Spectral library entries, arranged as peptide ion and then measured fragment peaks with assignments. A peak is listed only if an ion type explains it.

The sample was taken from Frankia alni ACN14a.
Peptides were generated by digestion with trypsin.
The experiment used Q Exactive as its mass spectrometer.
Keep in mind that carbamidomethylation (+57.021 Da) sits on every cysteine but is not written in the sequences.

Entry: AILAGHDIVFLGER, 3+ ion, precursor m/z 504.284
BEGIN PEAKS
110.0716[18] [immonium H]
112.0875[1] [immonium R-NH3]
120.0810[27] [immonium F]
157.1336[100] [a2]
158.0927[3] [y1-NH3]
167.0931[9] [internal GH-CO]
175.1190[21] [y1]
185.1287[32] [b2]
195.0877[11] [internal GH]
253.0932[7] [internal HD]
266.1238[6] [internal AGH]
298.2122[4] [b3]
304.1628[1] [y2]
310.1136[10] [internal GHD]
344.1562[4] [y3-NH3]
361.1828[29] [y3]
366.1774[4] [internal HDI]
379.2093[5] [internal LAGH]
381.1512[10] [internal AGHD]
423.1995[2] [internal GHDI]
457.2413[3] [y4-NH3]
474.2672[20] [y4]
543.2909[15] [y9²⁺]
571.8000[10] [y10²⁺]
598.3181[1] [y11-H2O²⁺]
607.3194[21] [y11²⁺]
621.3364[37] [y5]
654.8594[3] [y12-H2O²⁺]
663.8609[23] [y12²⁺]
678.3580[8] [b7]
720.4035[29] [y6]
791.4406[10] [b8]
833.4875[21] [y7]
890.5070[6] [b9]
948.5154[39] [y8]
1037.5731[1] [b10]
1142.5945[4] [y10]
1213.6334[1] [y11]
END PEAKS
Estimated confidence: 0.99

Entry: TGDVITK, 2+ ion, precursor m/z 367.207
BEGIN PEAKS
72.0816[17] [immonium V]
74.0608[100] [a1]
84.0814[10] [immonium K-NH3]
86.0971[56] [immonium L/I]
129.1026[14] [y1-H2O]
130.0867[10] [y1-NH3]
131.0816[32] [a2]
141.0659[7] [b2-H2O]
147.1128[21] [y1]
159.0765[37] [b2]
187.1077[5] [internal DV-CO]
215.1021[7] [internal DV]
215.1394[6] [internal IT]
230.1502[10] [y2-H2O]
248.1606[51] [y2]
256.0925[6] [b3-H2O]
272.1241[17] [internal GDV]
274.1035[17] [b3]
345.1769[6] [a4]
355.1608[4] [b4-H2O]
361.2449[20] [y3]
373.1725[5] [b4]
385.2101[7] [internal GDVI]
460.3137[17] [y4]
575.3401[20] [y5]
632.3612[27] [y6]
END PEAKS
Estimated confidence: 0.99

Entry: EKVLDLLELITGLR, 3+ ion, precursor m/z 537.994
BEGIN PEAKS
143.1185[8] [internal GL-CO]
158.0928[6] [y1-NH3]
171.1133[6] [internal GL]
175.1191[28] [y1]
197.1286[5] [internal IT-H2O]
199.1808[30] [internal LL-CO]
215.1391[12] [internal IT]
227.1757[10] [internal LL]
229.1174[6] [internal LD]
240.1344[9] [b2-H2O]
243.1338[9] [internal LE]
258.1443[5] [b2]
271.1774[5] [y2-NH3]
288.2038[5] [y2]
328.1897[6] [internal VLD]
339.2032[6] [b3-H2O]
342.2044[6] [internal LDL]
345.2246[30] [y3]
429.2465[7] [y4-NH3]
446.2726[100] [y4]
452.2869[8] [b4-H2O]
470.2964[5] [b4]
559.3568[67] [y5]
567.3129[10] [b5-H2O]
585.3229[9] [b5]
672.4412[44] [y6]
680.3987[17] [b6-H2O]
698.4100[21] [b6]
783.4750[10] [y7-H2O]
793.4827[6] [b7-H2O]
801.4844[37] [y7]
811.4932[9] [b7]
922.5231[8] [b8-H2O]
940.5365[20] [b8]
1053.6125[6] [b9]
END PEAKS
Estimated confidence: 0.99

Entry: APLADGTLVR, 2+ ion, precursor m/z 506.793
BEGIN PEAKS
72.0815[29] [immonium V]
86.0971[41] [immonium L/I]
141.1023[54] [a2]
157.1335[6] [internal LA-CO]
169.0973[71] [b2]
175.1191[20] [y1]
183.1494[47] [internal PL-CO]
185.1285[6] [internal LA]
185.1640[3] [internal LV-CO]
211.1442[27] [internal PL]
213.1589[3] [internal LV]
254.1867[1] [a3]
257.1614[3] [y2-NH3]
264.1714[4] [b3-H2O]
274.1869[1] [y2]
282.1812[27] [b3]
300.1574[1] [internal LAD]
325.2234[4] [a4]
353.2194[6] [b4]
387.2702[1] [y3]
397.2091[6] [internal PLAD]
468.2448[3] [b5]
471.2745[45] [y9²⁺]
488.3189[3] [y4]
545.3407[49] [y5]
660.3674[40] [y6]
713.3920[4] [y7-H2O]
714.3782[1] [y7-NH3]
731.4047[100] [y7]
844.4886[59] [y8]
941.5444[5] [y9]
END PEAKS
Estimated confidence: 0.99

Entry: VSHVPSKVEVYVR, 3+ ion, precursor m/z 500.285
BEGIN PEAKS
110.0717[52] [immonium H]
136.0762[10] [immonium Y]
159.1123[11] [a2]
175.1191[46] [y1]
185.0922[7] [internal PS]
187.1077[12] [b2]
201.1236[12] [internal VE-CO]
209.1399[44] [internal HV-CO]
216.1342[14] [internal SK]
225.0981[49] [internal SH]
229.1181[10] [internal VE]
237.1345[43] [internal HV]
257.1613[9] [y2-NH3]
274.1872[8] [y2]
306.1557[29] [b3-H2O]
313.1870[27] [internal PSK]
324.1667[88] [b3]
359.2056[8] [b7-H2O²⁺]
368.2115[8] [b7²⁺]
395.2413[14] [a4]
412.2549[13] [internal VPSK]
423.2353[32] [b4]
437.2512[31] [y3]
446.7665[12] [y7²⁺]
467.2634[8] [y12³⁺]
467.5976[11] [y12³⁺+i]
490.2834[7] [y8²⁺]
536.3191[53] [y4]
538.8091[65] [y9²⁺]
541.2969[7] [internal PSKVE]
588.3442[20] [y10²⁺]
647.3489[8] [y5-H2O]
665.3617[100] [y5]
764.4301[52] [y6]
892.5279[12] [y7]
979.5581[19] [y8]
1076.6085[36] [y9]
END PEAKS
Estimated confidence: 0.99